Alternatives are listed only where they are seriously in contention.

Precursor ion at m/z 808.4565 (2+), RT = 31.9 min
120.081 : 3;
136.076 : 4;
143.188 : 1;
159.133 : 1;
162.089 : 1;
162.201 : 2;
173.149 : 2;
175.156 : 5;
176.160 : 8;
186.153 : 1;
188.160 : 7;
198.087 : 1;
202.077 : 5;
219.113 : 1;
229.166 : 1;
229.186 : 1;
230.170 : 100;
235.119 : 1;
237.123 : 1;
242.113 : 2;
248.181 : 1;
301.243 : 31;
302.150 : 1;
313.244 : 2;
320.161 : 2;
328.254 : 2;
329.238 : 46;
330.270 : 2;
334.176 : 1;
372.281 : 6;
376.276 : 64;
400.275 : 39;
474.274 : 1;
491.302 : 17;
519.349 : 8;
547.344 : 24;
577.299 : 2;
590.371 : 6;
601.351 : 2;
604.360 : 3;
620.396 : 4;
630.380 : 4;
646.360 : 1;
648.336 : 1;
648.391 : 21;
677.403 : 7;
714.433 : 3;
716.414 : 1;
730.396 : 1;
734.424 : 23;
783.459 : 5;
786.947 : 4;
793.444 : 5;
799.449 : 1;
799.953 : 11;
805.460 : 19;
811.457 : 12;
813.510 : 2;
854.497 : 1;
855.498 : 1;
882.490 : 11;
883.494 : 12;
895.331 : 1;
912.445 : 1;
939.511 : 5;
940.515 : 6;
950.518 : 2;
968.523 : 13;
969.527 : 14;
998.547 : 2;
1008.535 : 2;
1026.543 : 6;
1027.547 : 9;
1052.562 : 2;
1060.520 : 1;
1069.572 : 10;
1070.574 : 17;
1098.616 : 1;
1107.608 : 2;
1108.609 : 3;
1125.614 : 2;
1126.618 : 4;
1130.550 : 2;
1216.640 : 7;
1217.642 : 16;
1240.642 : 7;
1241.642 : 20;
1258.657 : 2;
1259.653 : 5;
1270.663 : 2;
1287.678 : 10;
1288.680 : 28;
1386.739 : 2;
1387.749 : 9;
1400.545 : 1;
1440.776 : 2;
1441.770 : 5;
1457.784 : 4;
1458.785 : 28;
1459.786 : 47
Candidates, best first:
* (+229.16)-VAFTYAGSVDK(+229.16), 99%
Calculated monoisotopic mass: 1614.9023 Da; Precursor mass error: -2.4 ppm; Intensity explained: 65%; Bonds covered: 10 of 10; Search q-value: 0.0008
Peaks accounted for: 120.081 = immonium F | 136.076 = immonium Y | 219.113 = AF internal | 230.170 = intact tag | 301.243 = a1 | 302.150 = AFT-H2O internal | 320.161 = AFT internal | 329.238 = b1 | 372.281 = a2 | 376.276 = y1 | 400.275 = b2 | 474.274 = y2-NH3 | 491.302 = y2 | 519.349 = a3 | 547.344 = b3 | 590.371 = y3 | 620.396 = a4 | 630.380 = b4-H2O | 648.391 = b4 | 677.403 = y4 | 716.414 = y5-H2O | 734.424 = y5 | 783.459 = a5 | 793.444 = b5-H2O | 799.449 = parent-H2O^2 | 805.460 = y6 | 811.457 = b5 | 854.497 = a6 | 855.498 = a6 13C | 882.490 = b6 | 883.494 = b6 13C | 939.511 = b7 | 950.518 = y7-H2O | 968.523 = y7 | 969.527 = y7 13C | 998.547 = a8 | 1008.535 = b8-H2O | 1026.543 = b8 | 1069.572 = y8 | 1107.608 = b9-H2O | 1125.614 = b9 | 1216.640 = y9 | 1240.642 = b10 | 1287.678 = y10

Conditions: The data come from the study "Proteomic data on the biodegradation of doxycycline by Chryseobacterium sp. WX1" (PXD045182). The sample material stems from Chryseobacterium sp. P567. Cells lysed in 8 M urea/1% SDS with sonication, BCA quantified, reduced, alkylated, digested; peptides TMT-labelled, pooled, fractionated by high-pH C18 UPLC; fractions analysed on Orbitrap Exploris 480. Enzyme: trypsin. Mass spectrometer Orbitrap Exploris 480, fragmentation HCD.